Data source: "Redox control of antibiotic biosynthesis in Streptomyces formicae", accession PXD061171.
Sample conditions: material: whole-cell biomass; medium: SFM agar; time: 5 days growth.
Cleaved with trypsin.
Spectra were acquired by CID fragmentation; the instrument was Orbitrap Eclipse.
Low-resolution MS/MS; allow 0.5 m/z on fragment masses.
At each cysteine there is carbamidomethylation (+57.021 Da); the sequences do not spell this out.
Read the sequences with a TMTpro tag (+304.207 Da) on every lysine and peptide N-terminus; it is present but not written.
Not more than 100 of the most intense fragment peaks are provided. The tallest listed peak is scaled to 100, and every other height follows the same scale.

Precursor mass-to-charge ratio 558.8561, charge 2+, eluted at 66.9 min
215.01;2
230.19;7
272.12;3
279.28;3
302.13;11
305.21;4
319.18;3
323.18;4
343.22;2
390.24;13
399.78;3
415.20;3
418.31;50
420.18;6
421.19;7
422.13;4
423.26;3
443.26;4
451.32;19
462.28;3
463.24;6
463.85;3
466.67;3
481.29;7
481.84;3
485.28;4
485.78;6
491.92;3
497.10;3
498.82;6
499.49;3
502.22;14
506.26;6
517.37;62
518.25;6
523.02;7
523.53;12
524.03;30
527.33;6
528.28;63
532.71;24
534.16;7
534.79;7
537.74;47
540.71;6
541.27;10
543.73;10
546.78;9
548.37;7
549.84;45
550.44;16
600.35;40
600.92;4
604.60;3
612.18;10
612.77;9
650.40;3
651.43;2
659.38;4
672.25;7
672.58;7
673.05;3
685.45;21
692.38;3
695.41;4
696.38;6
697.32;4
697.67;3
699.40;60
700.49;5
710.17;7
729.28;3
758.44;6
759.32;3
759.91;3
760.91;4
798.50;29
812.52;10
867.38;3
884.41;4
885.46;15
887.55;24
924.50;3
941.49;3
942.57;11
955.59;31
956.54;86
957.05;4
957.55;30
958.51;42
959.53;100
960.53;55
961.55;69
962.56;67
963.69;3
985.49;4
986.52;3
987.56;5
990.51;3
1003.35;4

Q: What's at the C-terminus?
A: Arginine, written R.

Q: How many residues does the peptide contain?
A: The peptide has 8 residues.

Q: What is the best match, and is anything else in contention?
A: IVPALSGR
Estimated confidence: 0.99

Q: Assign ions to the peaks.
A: 302.13 = y(3)-NH3; 319.18 = y(3); 390.24 = a(1); 415.20 = y(4)-NH3; 418.31 = b(1); 485.28 = y(5)-H2O; 517.37 = b(2); 518.25 = b(2) isotope; 549.84 = parent-H2O^2; 600.35 = y(6); 685.45 = b(4); 699.40 = y(7); 700.49 = y(7) isotope; 798.50 = b(5); 885.46 = b(6); 924.50 = b(7)-H2O; 942.57 = b(7)

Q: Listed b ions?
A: b1, b2, b4, b5, b6 and b7.